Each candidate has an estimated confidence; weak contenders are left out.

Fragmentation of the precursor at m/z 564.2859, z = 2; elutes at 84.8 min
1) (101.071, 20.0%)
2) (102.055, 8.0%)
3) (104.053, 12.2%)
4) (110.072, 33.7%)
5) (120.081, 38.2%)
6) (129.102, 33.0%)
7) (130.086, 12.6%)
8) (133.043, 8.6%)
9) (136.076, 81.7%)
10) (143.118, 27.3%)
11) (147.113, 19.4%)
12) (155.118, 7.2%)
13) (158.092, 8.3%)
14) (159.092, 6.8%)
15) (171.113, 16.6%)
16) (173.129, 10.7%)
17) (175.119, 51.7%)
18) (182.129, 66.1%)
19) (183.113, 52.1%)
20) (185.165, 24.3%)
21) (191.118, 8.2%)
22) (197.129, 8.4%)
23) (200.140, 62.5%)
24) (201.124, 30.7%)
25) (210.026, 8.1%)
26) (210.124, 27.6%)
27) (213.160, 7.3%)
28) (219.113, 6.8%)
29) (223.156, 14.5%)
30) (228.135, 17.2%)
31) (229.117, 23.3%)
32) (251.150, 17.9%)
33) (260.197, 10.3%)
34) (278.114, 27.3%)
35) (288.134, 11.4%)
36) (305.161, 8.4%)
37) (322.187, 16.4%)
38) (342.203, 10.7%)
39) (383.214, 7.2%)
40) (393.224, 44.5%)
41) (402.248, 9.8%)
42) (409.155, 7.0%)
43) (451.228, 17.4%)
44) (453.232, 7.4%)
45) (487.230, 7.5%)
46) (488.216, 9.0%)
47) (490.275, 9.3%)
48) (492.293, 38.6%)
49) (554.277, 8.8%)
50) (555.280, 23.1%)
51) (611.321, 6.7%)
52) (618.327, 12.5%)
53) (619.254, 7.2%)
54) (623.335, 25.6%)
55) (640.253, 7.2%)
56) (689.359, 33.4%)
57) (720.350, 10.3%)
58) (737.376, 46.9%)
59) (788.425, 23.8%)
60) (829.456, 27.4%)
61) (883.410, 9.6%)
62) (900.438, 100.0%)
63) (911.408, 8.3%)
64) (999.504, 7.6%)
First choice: QVYNMVAFR
Est. probability: 0.99
Mass error: -1.9 ppm
Observed mass: 1126.557 Da
Explained peaks:
101.071 → a1
104.053 → imm M
120.081 → imm F
136.076 → imm Y
143.118 → int VA-28
158.092 → y1-17
171.113 → int VA
175.119 → y1
191.118 → int AF-28
200.140 → a2
210.124 → b2-18
219.113 → int AF
228.135 → b2
278.114 → int YN
305.161 → y2-17
322.187 → y2
393.224 → y3
409.155 → int YNM
487.230 → b4-18
488.216 → b4-17
492.293 → y4
555.280 → p-18^2
619.254 → b5-17
623.335 → y5
720.350 → y6-17
737.376 → y6
883.410 → y7-17
900.438 → y7
999.504 → y8

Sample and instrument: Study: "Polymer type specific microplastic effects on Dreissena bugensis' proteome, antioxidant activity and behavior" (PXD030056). The biological source of the sample is Dreissena rostriformis bugensis. Sample details: material: digestive gland. The protein sample was treated with trypsin for digestion. Data were collected on Q Exactive HF-X.